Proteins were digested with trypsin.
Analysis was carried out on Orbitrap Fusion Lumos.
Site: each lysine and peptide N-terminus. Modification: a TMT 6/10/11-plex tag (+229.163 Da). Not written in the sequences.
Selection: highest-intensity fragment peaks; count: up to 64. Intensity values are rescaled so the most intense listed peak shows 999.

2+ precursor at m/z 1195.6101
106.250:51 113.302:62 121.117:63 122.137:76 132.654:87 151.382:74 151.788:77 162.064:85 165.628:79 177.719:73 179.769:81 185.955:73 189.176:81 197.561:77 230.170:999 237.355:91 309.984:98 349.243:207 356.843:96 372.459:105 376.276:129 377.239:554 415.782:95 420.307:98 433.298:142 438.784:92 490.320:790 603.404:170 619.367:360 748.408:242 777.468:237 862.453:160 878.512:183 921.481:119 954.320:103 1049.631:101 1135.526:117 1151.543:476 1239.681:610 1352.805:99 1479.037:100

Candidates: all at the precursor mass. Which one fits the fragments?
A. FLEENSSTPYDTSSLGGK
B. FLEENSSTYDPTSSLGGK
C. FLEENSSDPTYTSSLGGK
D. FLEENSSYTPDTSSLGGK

C fits best.

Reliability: 99%
Annotation:
* 230.17 = cleaved tag
* 490.32 = b2
* 1239.68 = y10
* 377.24 = b1
* 1151.54 = b8
* 619.37 = b3
* 748.41 = b4
* 777.47 = y6
* 349.24 = a1
* 878.51 = y7
* 603.40 = y4
* 862.45 = b5
* 433.30 = y2
* 376.28 = y1